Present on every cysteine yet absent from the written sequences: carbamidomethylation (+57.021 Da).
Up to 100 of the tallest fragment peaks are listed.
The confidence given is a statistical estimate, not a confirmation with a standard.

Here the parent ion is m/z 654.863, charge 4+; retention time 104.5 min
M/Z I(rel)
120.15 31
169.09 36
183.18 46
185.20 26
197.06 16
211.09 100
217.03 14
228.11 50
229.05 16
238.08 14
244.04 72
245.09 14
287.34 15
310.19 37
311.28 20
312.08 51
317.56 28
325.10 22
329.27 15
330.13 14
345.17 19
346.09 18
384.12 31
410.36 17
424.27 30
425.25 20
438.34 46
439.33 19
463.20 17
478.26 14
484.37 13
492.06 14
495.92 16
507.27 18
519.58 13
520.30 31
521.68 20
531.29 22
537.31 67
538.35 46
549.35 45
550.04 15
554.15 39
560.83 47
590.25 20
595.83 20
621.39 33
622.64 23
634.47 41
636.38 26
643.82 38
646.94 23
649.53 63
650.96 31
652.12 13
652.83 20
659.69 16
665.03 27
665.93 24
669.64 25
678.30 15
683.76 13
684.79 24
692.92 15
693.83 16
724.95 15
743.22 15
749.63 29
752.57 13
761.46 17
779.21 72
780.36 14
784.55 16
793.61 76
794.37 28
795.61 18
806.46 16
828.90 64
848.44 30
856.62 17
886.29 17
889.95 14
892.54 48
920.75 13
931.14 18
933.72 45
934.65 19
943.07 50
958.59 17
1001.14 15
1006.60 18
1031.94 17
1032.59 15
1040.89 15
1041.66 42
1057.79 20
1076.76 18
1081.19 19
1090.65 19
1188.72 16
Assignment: INPLVPVDLVIDHSVIVDEFGTPK
Confidence: secure, 99%
PTMs: none; Elemental formula: C121H194N28O36; Calculated mass: 2615.4211 Da; Intensity explained: 29%; Bond coverage: 16 of 23; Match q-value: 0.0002; Residues the ladder does not order: I1-N2, V7-D8, I11-D12, H13-V15, F20-G21, P23-K24
Annotated peaks:
* 244.04 = y2
* 345.17 = y3
* 549.35 = y5
* 678.30 = y6
* 793.61 = y7
* 892.54 = y8
* 665.03 = y12²⁺
* 779.21 = y14²⁺
* 828.90 = y15²⁺
* 1040.89 = y19²⁺
* 228.11 = b2
* 325.10 = b3
* 438.34 = b4
* 537.31 = b5
* 634.47 = b6
* 848.44 = b8
* 806.46 = b15²⁺
* 120.15 = imm F
* 439.33 = b4+i

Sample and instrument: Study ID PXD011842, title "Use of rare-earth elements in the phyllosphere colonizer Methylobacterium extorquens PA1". The sample analysed here came from Methylorubrum extorquens PA1. Conditions of this sample: strain: PA1; material: bacterial cells. Protease for the digest: trypsin. Which instrument and fragmentation? Orbitrap Fusion and HCD. Low-resolution MS/MS; allow 0.5 m/z on fragment masses.